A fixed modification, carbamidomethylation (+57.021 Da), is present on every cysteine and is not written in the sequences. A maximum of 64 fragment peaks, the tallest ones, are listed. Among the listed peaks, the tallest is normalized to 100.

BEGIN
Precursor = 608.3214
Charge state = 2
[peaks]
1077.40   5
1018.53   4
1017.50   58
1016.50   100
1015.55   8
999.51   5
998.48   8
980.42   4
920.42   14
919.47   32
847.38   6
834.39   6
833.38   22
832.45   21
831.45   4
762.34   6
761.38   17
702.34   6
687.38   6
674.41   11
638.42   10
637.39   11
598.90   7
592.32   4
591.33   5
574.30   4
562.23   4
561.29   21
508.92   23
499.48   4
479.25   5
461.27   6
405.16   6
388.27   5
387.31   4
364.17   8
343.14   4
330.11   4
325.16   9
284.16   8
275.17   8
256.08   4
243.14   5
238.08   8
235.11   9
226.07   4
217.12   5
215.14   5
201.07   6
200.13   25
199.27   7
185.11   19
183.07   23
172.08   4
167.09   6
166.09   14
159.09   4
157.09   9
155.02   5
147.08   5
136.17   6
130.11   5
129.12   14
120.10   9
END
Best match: AQPSASLGVGYR(+10) (very strong)
Formula: C46[13C]6H84N12[15N]4O17 | Theoretical neutral mass: 1214.6283 Da | Cleavages seen: 8 of 11 | Protein: RNA-binding protein 14 (RBM14, Q96PK6) | Observed mass: 1214.628 Da | Residues the ladder does not order: A1-Q2, G8-V9, G10-Y11
Peak assignments:
* 185.11 = y1
* 405.16 = y3
* 561.29 = y5
* 674.41 = y6
* 761.38 = y7
* 832.45 = y8
* 919.47 = y9
* 1016.50 = y10
* 508.92 = y10 2+
* 200.13 = b2
* 330.11 = y2-H2O
* 388.27 = y3-NH3
* 998.48 = y10-H2O
* 183.07 = b2-NH3
* 637.39 = b7-H2O
* 172.08 = a2
* 136.17 = imm(Y)
* 562.23 = y5 isotope
* 762.34 = y7 isotope
* 920.42 = y9 isotope
* 1017.50 = y10 isotope

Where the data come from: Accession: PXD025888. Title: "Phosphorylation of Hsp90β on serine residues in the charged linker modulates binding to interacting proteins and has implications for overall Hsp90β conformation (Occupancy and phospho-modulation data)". Taxon: Homo sapiens. Spectrometer: Orbitrap Fusion. The fragment scans are low resolution (about ±0.5 m/z).